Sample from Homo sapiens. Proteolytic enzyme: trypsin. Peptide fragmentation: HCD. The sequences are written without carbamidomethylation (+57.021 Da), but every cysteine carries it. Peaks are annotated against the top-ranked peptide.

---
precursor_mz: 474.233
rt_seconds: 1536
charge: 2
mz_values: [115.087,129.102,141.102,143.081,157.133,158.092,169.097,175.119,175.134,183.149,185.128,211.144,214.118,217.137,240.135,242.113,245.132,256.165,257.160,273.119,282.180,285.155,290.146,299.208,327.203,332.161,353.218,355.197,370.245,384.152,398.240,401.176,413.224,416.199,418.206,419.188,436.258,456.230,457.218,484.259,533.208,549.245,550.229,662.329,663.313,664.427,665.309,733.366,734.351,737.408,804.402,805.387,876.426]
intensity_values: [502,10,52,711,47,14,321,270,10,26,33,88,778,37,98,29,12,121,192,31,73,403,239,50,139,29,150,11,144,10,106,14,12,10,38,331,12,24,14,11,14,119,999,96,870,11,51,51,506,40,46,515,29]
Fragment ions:
a_2 115.087
b_2 143.081
internal AL-CO 157.133
y_1-NH3 158.092
y_1 175.119
internal AL 185.128
b_3 214.118
internal LM-CO 217.137
internal LM 245.132
internal AAL 256.165
a_4 257.160
y_2-NH3 273.119
b_4 285.155
y_2 290.146
internal AAAL 327.203
y_5²⁺ 332.161
a_5 370.245
b_5 398.240
y_3-H2O 401.176
y_3 419.188
y_4-NH3 533.208
y_4 550.229
y_5 663.313
y_6 734.351
y_7 805.387
y_8 876.426
Interpretation: AAAALMQ[+0.9840]DR
ID confidence: firm, 99%
Close rivals: none found
PTMs: deamidation on Q7; Elemental formula: C38H66N12O14S; Theoretical neutral mass: 946.4542 Da; Protein: Ras and Rab interactor 1 (RIN1, Q13671); Species: Homo sapiens; Observed mass: 946.451 Da; Residues the ladder does not order: none